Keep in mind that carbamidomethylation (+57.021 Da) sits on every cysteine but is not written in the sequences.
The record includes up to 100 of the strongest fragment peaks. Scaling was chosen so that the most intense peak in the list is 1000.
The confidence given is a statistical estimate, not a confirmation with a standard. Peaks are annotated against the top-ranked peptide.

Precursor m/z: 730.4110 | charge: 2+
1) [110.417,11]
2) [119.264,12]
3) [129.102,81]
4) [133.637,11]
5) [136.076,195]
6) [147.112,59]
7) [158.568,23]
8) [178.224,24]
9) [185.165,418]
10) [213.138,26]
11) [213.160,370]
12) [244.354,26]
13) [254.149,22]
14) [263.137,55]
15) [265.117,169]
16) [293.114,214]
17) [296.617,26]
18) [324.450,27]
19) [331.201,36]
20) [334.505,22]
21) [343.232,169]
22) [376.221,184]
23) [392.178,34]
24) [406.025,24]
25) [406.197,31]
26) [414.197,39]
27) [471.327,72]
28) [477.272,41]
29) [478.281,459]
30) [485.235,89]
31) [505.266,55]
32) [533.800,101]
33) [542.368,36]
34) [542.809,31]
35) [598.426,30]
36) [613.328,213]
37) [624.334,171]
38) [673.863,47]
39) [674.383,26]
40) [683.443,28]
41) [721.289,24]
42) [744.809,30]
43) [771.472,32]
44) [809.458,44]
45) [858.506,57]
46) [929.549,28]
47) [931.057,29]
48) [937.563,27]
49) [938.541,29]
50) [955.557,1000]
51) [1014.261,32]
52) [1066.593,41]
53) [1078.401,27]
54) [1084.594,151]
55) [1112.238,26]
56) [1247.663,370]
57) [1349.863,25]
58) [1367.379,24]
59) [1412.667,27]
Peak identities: 147.112 [y1] | 343.232 [y3] | 471.327 [y4] | 542.368 [y5] | 771.472 [y7] | 858.506 [y8] | 955.557 [y9] | 478.281 [y9^2+] | 1084.594 [y10] | 542.809 [y10^2+] | 1247.663 [y11] | 624.334 [y11^2+] | 673.863 [y12^2+] | 213.160 [b2] | 376.221 [b3] | 505.266 [b4] | 129.102 [y1-18] | 938.541 [y9-17] | 1066.593 [y10-18] | 533.800 [y10-18^2+] | 185.165 [a2] | 477.272 [a4] | 263.137 [int VY] | 265.117 [int YE-28] | 293.114 [int YE] | 392.178 [int VYE] | 414.197 [int PSTQ] | 485.235 [int PSTQA] | 613.328 [int PSTQAK] | 136.076 [immonium Y]
Possible peptides:
#1 LVYEPSTQAKPVK 0.99
Modified residues: none
Error: -0.5 ppm
Precursor neutral mass: 1458.807 Da

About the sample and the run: Recorded for this sample: run type: standard. The technique used to fragment the peptides was HCD. The sample consists of synthetic peptides.